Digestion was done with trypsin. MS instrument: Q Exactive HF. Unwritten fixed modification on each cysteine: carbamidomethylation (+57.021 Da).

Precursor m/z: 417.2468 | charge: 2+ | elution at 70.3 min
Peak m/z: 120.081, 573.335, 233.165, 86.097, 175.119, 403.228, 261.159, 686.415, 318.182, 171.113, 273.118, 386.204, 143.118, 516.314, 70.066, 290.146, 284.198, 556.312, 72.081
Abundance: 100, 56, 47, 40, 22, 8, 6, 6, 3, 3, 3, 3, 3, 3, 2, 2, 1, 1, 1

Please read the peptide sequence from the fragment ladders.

The precursor ion at m/z 417.2468 carries charge 2+, so its neutral mass is 832.479 Da.

Reading from the C-terminal end, the y series starts at water plus a proton (19.018):
y1 175.119: +156.101 = R
y2 290.146: +115.027 = D
y3 403.228: +113.082 = L/I
y4 516.314: +113.086 = L/I
y5 573.335: +57.021 = G
y6 686.415: +113.080 = L/I
Taking the last y ion from MH+ leaves 147.07 = F

The b series goes from the N-terminus, and its starting value is a proton (1.007):
b2 261.159: +260.152 = possibly F + L/I
b3 318.182: +57.023 = G

Peptide matched to the spectrum: FLGILDR, computed mass 832.481 Da. Caveat: nothing in these steps tells L from I.

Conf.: very high
Annotated peaks:
175.119: y1+
290.146: y2+
403.228: y3+
516.314: y4+
573.335: y5+
686.415: y6+
261.159: b2+
318.182: b3+
273.118: y2-NH3+
386.204: y3-NH3+
556.312: y5-NH3+
233.165: a2+
143.118: internal LG-CO
171.113: internal LG
284.198: internal LGI
86.097: imm. L/I
120.081: imm. F